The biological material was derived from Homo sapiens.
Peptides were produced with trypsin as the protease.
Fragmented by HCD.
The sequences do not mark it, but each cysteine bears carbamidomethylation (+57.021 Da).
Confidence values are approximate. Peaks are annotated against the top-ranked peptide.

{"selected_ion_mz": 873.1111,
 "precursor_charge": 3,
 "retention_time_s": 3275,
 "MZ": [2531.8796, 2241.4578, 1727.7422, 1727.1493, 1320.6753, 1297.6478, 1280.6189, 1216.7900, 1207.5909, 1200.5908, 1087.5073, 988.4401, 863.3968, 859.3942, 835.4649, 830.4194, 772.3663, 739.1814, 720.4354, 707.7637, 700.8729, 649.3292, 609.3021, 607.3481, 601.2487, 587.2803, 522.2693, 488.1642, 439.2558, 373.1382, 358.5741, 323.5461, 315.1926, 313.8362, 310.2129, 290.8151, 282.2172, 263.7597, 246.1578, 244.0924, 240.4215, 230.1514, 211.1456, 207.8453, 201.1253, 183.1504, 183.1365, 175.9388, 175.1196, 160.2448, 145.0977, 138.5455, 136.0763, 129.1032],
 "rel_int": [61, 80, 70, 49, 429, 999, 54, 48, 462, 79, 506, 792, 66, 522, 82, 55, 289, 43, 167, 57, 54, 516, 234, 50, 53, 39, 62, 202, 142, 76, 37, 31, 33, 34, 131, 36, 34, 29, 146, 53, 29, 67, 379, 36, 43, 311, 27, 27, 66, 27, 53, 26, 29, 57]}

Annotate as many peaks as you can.
y1 = 175.12, y2 = 246.16, y4 = 522.27, y5 = 609.30, y6 = 772.37, y7 = 859.39, y8 = 988.44, y9 = 1087.51, y10 = 1200.59, y11 = 1297.65, y11^2 = 649.33, b2 = 230.15, b5 = 607.35, b6 = 720.44, b7 = 835.46, b10 = 1207.59, b11 = 1320.68, y11-NH3 = 1280.62, internal-IP-CO = 183.15, internal-IP = 211.15, internal-QD = 244.09, internal-PLV = 310.21, internal-DEQ = 373.14, internal-DIPL = 439.26, internal-DEQD = 488.16, Y immonium = 136.08

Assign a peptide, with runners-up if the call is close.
{"TKYTLIDEQDIPLVESYSFEAR": "high"}

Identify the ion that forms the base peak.
For m/z 1297.6478, the assignment is y11: the last 11 residues (PLVESYSFEAR), charge 1+.

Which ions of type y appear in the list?
y1, y2, y4, y5, y6, y7, y8, y9, y10 and y11.

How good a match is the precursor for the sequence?
Error +5.9 ppm vs. calculated m/z 873.1059.

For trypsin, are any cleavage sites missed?
Missed cleavages: 1; C-terminal to K2.